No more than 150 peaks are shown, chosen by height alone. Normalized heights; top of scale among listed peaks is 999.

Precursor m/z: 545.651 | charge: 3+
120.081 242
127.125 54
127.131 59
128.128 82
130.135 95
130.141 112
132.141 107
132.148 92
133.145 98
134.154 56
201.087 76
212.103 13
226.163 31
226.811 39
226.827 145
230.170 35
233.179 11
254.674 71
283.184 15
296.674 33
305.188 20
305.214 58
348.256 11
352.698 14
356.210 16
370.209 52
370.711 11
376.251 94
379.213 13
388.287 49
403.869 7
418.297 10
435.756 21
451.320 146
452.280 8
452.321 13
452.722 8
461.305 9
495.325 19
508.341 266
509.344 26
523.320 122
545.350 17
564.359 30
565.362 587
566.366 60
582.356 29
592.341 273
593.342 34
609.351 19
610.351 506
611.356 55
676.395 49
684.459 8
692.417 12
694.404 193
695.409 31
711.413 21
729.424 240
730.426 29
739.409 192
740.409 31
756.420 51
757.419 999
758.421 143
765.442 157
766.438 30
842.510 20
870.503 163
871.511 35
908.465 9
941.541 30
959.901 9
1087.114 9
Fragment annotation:
m/z 451.320: y1
m/z 226.163: y1^2
m/z 508.341: y2
m/z 254.674: y2^2
m/z 565.362: y3
m/z 283.184: y3^2
m/z 694.404: y4
m/z 765.442: y5
m/z 376.251: b1
m/z 523.320: b2
m/z 610.351: b3
m/z 757.419: b4
m/z 870.503: b5
m/z 941.541: b6
m/z 676.395: y4-18
m/z 592.341: b3-18
m/z 739.409: b4-18
m/z 348.256: a1
m/z 495.325: a2
m/z 582.356: a3
m/z 729.424: a4
m/z 842.510: a5
m/z 201.087: AE internal
m/z 120.081: immonium F
m/z 305.214: tag ion
m/z 127.125: reporter ion
m/z 127.131: reporter ion
m/z 128.128: reporter ion
m/z 130.135: reporter ion
m/z 130.141: reporter ion
m/z 132.141: reporter ion
m/z 132.148: reporter ion
m/z 133.145: reporter ion
m/z 134.154: reporter ion
m/z 452.321: y1+i
m/z 509.344: y2+i
m/z 566.366: y3+i
m/z 593.342: b3-18+i
m/z 611.356: b3+i
m/z 695.409: y4+i
m/z 730.426: a4+i
m/z 740.409: b4-18+i
m/z 758.421: b4+i
m/z 766.438: y5+i
m/z 871.511: b5+i
Top candidate: [TMTpro]-AFSFIAEGGK[TMTpro] (confidence 0.99)
Mods: a TMTpro tag on the N-terminus and a TMTpro tag on K10
Calculated monoisotopic mass: 1633.9325 Da
Backbone bonds with an ion: 9 of 9
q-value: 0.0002
From protein: Uncharacterized protein (Bd2685, Q6MJT3)
Residues: 36-45
Species: Bdellovibrio bacteriovorus
Observed mass: 1633.931 Da
Residues whose order the peaks leave open: none

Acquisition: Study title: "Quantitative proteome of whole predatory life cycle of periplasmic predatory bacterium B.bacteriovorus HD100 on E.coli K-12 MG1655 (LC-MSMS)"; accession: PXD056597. The specimen is from Bdellovibrio bacteriovorus HD100. Digest: trypsin. The experiment used Orbitrap Fusion Lumos as its mass spectrometer.